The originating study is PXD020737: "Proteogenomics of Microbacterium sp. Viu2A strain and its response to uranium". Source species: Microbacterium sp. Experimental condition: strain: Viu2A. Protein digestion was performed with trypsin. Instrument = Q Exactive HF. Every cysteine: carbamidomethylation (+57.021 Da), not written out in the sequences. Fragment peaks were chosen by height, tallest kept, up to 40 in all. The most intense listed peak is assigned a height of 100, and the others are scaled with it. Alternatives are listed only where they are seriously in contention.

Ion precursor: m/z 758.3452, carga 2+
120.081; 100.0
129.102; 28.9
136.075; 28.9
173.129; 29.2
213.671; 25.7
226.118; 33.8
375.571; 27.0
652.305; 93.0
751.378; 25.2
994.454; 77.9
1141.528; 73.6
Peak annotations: imm(F) at 120.081, imm(Y) at 136.075, b3-18 at 226.118, y6 at 652.305, y7 at 751.378, y9 at 994.454, y10 at 1141.528
Peptide: VSGMFDQVAAGYDR (90%)
Modified residues: none
Calculated mass: 1514.6824 Da
Error: -4.3 ppm
Explained intensity: 80%
Cleavages seen: 4 of 13
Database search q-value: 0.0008
Protein match: Demethylmenaquinone methyltransferase (menG, A0AAD3X311)
Protein positions: 18-31
Precursor neutral mass: 1514.676 Da